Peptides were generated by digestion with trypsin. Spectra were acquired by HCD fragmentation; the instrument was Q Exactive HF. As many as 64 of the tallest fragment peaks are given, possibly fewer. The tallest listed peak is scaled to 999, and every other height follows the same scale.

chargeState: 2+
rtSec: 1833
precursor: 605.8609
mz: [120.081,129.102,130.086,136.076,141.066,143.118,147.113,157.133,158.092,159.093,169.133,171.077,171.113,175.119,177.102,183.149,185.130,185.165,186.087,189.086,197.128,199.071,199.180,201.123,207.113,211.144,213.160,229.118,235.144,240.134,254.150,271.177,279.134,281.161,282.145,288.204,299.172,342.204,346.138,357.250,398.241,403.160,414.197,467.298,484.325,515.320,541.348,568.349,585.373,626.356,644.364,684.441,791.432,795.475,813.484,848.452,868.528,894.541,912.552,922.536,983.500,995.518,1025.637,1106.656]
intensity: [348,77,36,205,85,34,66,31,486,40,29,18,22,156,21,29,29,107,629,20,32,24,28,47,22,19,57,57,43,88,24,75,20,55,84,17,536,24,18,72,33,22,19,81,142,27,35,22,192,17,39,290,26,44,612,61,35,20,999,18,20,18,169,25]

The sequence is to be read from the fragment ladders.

Taking the precursor at m/z 605.8609 with its charge of 2+, we get a neutral mass of 1209.707 Da.

y series, read from the C-terminus, starting from water plus a proton (19.018):
y1 175.119: +156.101 = R
y2 288.204: +113.085 = L/I
y4 484.325: +196.121 = a gap that could be P + V
y5 585.373: +101.048 = T
y6 684.441: +99.068 = V
y7 813.484: +129.043 = E
y8 912.552: +99.068 = V
y9 1025.637: +113.085 = L/I
Step from the last y ion to MH+: 185.08 = a gap that could be A + N, or G + Q

b ladder (N-terminus first), start = proton (1.007):
b2 186.087: +185.080 = a gap that could be A + N, or G + Q
b3 299.172: +113.085 = L/I
b4 398.241: +99.069 = V
b6 626.356: +228.115 = a gap that could be D + L/I, or E + V

That gives [185.080]LVEVT[196.121]LR; these steps do not settle the rest. Read L as L or I.

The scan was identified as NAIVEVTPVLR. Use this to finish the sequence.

185.080: NA, 185.080 by calculation
196.121: PV, 196.121 by calculation
The peptide's calculated mass is 1209.708 Da.

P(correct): 99%
Assignments: int. AI-28 at 157.133 | a2 at 158.092 | int. PV-28 at 169.133 | y1 at 175.119 | int. AI at 185.130 | int. IV-28 at 185.165 | b2 at 186.087 | int. PV at 197.128 | int. VT at 201.123 | int. IV at 213.160 | int. VE at 229.118 | a3 at 271.177 | b3-18 at 281.161 | b3-17 at 282.145 | y2 at 288.204 | b3 at 299.172 | int. IVE at 342.204 | b4 at 398.241 | y4-17 at 467.298 | y4 at 484.325 | y5-17 at 568.349 | y5 at 585.373 | b6 at 626.356 | y6 at 684.441 | y7-18 at 795.475 | y7 at 813.484 | y8-18 at 894.541 | y8 at 912.552 | y9 at 1025.637